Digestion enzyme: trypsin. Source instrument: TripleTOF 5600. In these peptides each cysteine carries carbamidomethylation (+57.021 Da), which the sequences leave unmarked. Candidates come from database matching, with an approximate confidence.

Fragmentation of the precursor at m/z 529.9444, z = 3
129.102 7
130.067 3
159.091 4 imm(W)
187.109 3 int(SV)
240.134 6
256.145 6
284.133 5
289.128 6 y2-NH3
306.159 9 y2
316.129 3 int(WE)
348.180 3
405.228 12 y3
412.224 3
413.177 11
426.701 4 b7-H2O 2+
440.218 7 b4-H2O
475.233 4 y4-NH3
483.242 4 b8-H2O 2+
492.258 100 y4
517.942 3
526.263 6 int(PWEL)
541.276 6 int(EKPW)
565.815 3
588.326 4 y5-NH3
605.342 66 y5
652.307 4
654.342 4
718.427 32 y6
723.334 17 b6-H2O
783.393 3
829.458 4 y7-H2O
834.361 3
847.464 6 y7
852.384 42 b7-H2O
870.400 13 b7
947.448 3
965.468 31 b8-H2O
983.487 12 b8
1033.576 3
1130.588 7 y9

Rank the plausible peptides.
EAEKPWELLSVMR (very strong)

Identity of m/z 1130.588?
Ion y9 is the peak at m/z 1130.588: the last 9 residues (PWELLSVMR), charge 1+.

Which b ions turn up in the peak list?
b7 and b8.